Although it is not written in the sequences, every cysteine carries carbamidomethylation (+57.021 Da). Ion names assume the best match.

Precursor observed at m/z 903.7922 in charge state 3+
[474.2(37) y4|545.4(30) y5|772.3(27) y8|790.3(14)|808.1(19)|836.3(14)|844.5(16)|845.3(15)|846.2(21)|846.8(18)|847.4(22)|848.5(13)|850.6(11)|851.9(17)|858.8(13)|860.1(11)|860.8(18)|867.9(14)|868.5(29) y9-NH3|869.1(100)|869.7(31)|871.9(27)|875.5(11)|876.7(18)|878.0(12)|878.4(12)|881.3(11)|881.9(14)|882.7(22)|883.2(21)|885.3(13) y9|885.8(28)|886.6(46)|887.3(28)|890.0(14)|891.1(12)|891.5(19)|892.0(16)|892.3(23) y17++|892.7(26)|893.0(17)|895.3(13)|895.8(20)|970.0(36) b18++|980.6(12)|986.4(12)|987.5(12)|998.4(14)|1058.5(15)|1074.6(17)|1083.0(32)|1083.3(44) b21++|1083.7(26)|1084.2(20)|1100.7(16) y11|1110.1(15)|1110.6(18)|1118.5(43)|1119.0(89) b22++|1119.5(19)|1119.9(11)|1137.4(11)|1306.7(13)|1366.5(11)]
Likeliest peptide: NSSLRPTNGYAFISTSQIGGLAPDSR
How sure: 90%
Modified residues: none | Chemical formula: C116H185N35O40 | Theoretical neutral mass: 2708.3518 Da | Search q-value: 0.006 | Neutral mass: 2708.355 Da | Residues whose order the peaks leave open: N1-G9, Y10-T15, S16-Q17, G19-L21, P23-R26

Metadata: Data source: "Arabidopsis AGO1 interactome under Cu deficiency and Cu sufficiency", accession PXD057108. Source organism: Arabidopsis thaliana. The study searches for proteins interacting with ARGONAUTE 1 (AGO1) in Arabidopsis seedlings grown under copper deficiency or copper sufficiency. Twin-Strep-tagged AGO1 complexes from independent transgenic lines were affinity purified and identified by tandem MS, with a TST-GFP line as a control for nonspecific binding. Sample conditions: strain: Col-0; material: seedlings; time: 12 days growth; extract: Strep-Tactin affinity purification of TST-AGO1 complexes. Peptides were produced with trypsin as the protease. Spectra were recorded on Orbitrap Fusion using CID fragmentation. Fragments were measured at unit resolution, so match them within 0.5 m/z.